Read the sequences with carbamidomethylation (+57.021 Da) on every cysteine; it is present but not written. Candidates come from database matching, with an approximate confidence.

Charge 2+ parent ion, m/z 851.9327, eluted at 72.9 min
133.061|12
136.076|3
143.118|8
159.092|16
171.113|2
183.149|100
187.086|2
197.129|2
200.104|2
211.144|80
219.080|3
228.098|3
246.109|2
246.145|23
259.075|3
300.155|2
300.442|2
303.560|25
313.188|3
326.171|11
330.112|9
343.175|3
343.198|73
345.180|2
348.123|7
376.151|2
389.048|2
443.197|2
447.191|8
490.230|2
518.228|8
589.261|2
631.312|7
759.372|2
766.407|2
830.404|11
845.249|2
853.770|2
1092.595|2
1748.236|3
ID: AVEM[Oxidation]ALQAWSSAVPLN (99%)
Modified residues: oxidation on M4; Calculated mass: 1701.8396 Da; Precursor mass error: +6.6 ppm; Intensity explained: 89%; Bond coverage: 10 of 15; Observed mass: 1701.851 Da; Termini: one end was not made by the enzyme
Peak labels: 133.061 y1; 143.118 a2; 159.092 imm(W); 171.113 b2; 183.149 int. PL-CO; 197.129 int. VP; 200.104 int. QA; 211.144 int. PL; 219.080 int. M[Oxidation]A; 228.098 int. SSA-H2O; 246.109 int. SSA; 246.145 y2; 300.155 b3; 313.188 int. ALQ; 326.171 y3-NH3; 330.112 int. EM[Oxidation]A-H2O; 343.198 y3; 345.180 int. SSAV; 348.123 int. EM[Oxidation]A; 376.151 int. VEM[Oxidation]; 447.191 b4; 490.230 a5; 518.228 b5; 631.312 b6; 759.372 b7; 766.407 b8-CH4SO; 830.404 b8

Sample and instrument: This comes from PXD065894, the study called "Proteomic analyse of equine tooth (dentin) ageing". This one is from Equus caballus. Recorded for this sample: material: dentin. Digest: trypsin. Spectra were acquired on Q Exactive HF.